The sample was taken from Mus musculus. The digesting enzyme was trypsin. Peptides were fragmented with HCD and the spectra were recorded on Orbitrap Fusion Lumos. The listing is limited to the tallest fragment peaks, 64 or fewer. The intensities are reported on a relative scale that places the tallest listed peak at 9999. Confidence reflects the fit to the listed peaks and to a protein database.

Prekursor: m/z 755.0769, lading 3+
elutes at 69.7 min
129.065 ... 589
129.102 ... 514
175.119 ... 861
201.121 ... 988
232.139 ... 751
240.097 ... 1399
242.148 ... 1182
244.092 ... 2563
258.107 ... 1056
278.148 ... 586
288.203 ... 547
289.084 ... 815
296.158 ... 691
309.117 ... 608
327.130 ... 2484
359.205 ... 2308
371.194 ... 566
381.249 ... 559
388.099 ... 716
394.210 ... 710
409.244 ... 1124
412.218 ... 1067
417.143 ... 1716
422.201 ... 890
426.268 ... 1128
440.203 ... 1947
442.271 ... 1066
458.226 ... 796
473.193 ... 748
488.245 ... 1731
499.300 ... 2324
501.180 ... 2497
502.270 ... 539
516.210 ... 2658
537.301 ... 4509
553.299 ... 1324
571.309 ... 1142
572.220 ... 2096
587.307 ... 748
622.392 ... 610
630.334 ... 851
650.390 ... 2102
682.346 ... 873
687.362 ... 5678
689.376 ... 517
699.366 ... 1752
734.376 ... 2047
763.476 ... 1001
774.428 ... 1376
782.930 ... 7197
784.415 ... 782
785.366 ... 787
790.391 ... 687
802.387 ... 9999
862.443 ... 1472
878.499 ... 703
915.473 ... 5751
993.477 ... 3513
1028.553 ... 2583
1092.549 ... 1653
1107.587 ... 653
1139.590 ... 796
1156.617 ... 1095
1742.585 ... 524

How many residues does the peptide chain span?
A total of 21 residues.

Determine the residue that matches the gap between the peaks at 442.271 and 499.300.
The two peaks differ by 57.029; this matches glycine (G), residue mass 57.021.

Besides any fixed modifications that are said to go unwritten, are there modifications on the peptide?
Yes, it has deamidation on N14.

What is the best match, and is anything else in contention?
EQSLLQPPTLQLLN(+0.98)GMGPLGR
Probability: 99%
Also possible: none

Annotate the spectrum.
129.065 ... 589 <?>
129.102 ... 514 <?>
175.119 ... 861 <y1+>
201.121 ... 988 <internal SL>
232.139 ... 751 <y2+>
240.097 ... 1399 <b2-H2O+>
242.148 ... 1182 <internal LQ>
244.092 ... 2563 <?>
258.107 ... 1056 <b2+>
278.148 ... 586 <internal PPT-H2O>
288.203 ... 547 <?>
289.084 ... 815 <?>
296.158 ... 691 <internal PPT>
309.117 ... 608 <?>
327.130 ... 2484 <b3-H2O+>
359.205 ... 2308 <?>
371.194 ... 566 <?>
381.249 ... 559 <?>
388.099 ... 716 <?>
394.210 ... 710 <?>
409.244 ... 1124 <internal PPTL>
412.218 ... 1067 <?>
417.143 ... 1716 <?>
422.201 ... 890 <?>
426.268 ... 1128 <?>
440.203 ... 1947 <?>
442.271 ... 1066 <y4+>
458.226 ... 796 <b4+>
473.193 ... 748 <?>
488.245 ... 1731 <?>
499.300 ... 2324 <y5+>
501.180 ... 2497 <?>
502.270 ... 539 <?>
516.210 ... 2658 <?>
537.301 ... 4509 <internal PPTLQ>
553.299 ... 1324 <b5-H2O+>
571.309 ... 1142 <b5+>
572.220 ... 2096 <?>
587.307 ... 748 <?>
622.392 ... 610 <?>
630.334 ... 851 <y6+>
650.390 ... 2102 <internal PPTLQL>
682.346 ... 873 <b6-NH3+>
687.362 ... 5678 <y7+>
689.376 ... 517 <?>
699.366 ... 1752 <b6+>
734.376 ... 2047 <?>
763.476 ... 1001 <?>
774.428 ... 1376 <y15-NH3++>
782.930 ... 7197 <y15++>
784.415 ... 782 <?>
785.366 ... 787 <y8-NH3+>
790.391 ... 687 <?>
802.387 ... 9999 <y8+>
862.443 ... 1472 <?>
878.499 ... 703 <?>
915.473 ... 5751 <y9+>
993.477 ... 3513 <?>
1028.553 ... 2583 <y10+>
1092.549 ... 1653 <?>
1107.587 ... 653 <b10+>
1139.590 ... 796 <y11-NH3+>
1156.617 ... 1095 <y11+>
1742.585 ... 524 <?>

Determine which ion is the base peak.
It is y8+ at m/z 802.387: the last 8 residues (NGMGPLGR), charge 1+.